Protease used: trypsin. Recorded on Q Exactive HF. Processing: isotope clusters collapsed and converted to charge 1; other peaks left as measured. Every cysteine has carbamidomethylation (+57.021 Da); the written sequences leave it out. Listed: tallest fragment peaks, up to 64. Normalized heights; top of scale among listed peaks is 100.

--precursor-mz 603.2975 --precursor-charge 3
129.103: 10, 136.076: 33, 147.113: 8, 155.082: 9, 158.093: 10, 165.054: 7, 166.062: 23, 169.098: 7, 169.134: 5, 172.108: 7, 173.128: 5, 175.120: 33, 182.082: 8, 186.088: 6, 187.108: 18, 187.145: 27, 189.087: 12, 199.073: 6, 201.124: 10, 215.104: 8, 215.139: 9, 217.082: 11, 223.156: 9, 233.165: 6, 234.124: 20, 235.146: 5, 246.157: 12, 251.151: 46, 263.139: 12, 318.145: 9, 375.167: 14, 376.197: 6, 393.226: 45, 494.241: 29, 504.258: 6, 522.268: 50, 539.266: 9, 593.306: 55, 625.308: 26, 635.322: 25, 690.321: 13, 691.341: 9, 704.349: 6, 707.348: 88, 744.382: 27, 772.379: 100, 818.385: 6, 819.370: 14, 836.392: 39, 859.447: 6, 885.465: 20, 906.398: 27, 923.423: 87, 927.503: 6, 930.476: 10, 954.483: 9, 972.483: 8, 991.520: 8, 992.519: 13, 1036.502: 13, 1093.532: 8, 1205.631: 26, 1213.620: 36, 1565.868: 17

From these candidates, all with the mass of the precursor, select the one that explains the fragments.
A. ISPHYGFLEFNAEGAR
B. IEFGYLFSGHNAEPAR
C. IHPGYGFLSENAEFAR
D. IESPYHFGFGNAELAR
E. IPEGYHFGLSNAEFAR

Answer: C

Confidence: 99%
Interpreted peaks: 772.379: b7, 707.348: y6, 923.423: y8, 593.306: y5, 522.268: y4, 251.151: b2, 393.226: y3, 836.392: y7, 136.076: imm Y, 175.120: y1, 744.382: a7, 906.398: y8-NH3, 625.308: b6, 635.322: internal PGYGFL, 885.465: b8, 819.370: y7-NH3, 375.167: internal PGYG, 1036.502: y9, 690.321: y6-NH3, 246.157: y2, 189.087: internal SE-CO, 217.082: internal SE, 201.124: internal LS, 158.093: y1-NH3, 318.145: internal PGY, 223.156: a2, 954.483: b9-H2O, 155.082: internal PG, 199.073: internal SE-H2O, 186.088: internal NA, 504.258: y4-H2O, 376.197: y3-NH3, 818.385: y7-H2O, 173.128: internal LS-CO